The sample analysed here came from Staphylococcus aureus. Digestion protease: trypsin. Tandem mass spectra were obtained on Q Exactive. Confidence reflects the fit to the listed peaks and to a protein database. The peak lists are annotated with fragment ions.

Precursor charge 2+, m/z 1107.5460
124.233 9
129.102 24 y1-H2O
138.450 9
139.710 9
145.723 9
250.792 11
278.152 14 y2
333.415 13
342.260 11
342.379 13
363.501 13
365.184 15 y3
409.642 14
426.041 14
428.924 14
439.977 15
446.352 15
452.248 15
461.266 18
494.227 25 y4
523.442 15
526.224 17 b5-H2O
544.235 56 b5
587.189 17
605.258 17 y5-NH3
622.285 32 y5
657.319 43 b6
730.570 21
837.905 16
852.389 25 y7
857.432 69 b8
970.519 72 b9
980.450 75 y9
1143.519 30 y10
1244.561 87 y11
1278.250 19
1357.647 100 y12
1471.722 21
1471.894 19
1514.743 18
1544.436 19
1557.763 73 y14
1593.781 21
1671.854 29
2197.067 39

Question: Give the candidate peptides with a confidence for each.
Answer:
* KEGNDISIITYGAMVQESMK (prob. 99%)

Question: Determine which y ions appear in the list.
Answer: y2, y3, y4, y5, y7, y9, y10, y11, y12 and y14.

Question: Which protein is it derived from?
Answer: Pyruvate dehydrogenase E1 component subunit beta (pdhB, P0A0A3), residues 200 to 219 (shared; other genes: 2).